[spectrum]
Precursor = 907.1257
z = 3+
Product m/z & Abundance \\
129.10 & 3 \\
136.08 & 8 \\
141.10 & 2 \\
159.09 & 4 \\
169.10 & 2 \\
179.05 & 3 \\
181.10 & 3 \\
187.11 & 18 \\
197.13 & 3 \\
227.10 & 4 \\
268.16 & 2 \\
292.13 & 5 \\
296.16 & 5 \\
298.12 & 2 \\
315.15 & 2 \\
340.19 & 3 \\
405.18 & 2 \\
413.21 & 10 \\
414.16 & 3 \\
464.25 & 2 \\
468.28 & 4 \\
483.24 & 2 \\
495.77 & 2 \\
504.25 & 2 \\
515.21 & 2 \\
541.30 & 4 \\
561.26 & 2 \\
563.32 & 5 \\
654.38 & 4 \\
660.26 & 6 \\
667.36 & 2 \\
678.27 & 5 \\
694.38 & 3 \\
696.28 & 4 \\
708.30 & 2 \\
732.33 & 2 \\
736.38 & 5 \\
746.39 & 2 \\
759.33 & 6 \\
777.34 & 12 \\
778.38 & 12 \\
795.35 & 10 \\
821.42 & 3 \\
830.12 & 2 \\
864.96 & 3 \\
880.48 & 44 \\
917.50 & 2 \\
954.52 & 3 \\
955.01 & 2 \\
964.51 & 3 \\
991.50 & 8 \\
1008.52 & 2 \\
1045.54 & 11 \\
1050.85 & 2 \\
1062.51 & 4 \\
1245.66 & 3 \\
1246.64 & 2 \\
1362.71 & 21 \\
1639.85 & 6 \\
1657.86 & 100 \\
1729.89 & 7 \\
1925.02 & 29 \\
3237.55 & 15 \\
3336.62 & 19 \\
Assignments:
- 136.08: Y immonium
- 159.09: W immonium
- 169.10: y2-H2O+
- 187.11: y2+
- 197.13: internal VP
- 227.10: internal PE
- 268.16: internal PVA
- 296.16: internal PPT
- 315.15: internal WQ
- 340.19: internal PEI
- 413.21: y4+
- 414.16: b5-H2O+
- 464.25: internal PPTPA
- 468.28: internal PEIK
- 495.77: y9-H2O++
- 515.21: b6-H2O+
- 541.30: y5+
- 563.32: internal PVAPPT
- 654.38: y6+
- 678.27: b7-H2O+
- 694.38: internal PEIKPE
- 696.28: b7+
- 777.34: b8-H2O+
- 795.35: b8+
- 864.96: y16++
- 880.48: y8+
- 991.50: y9-NH3+
- 1008.52: y9+
- 1062.51: b11+
- 1362.71: y12+
- 1639.85: y15-H2O+
- 1657.86: y15+
- 1925.02: y18+
Top hit: GSESATYVPVAPPTPAWQPEIKPEPA, 0.90
Chemical formula: C125H187N29O39 | Calculated monoisotopic mass: 2718.3541 Da | Explained intensity: 72% | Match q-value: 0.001 | From protein: La-related protein 1 (LARP1, Q6PKG0) | Location: 290-315 | Termini: one end was not made by the enzyme

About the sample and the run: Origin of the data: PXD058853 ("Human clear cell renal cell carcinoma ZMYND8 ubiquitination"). Sample organism: Homo sapiens. Sample details: strain: HEK293T; material: cell lysate immunoprecipitate; genotype: overexpression of tagged ZMYND8, ubiquitin and SPOP. Digestion enzyme: trypsin. MS used: LTQ Orbitrap Elite. Where isotope peaks gave a fragment's charge, it was converted to its singly charged m/z.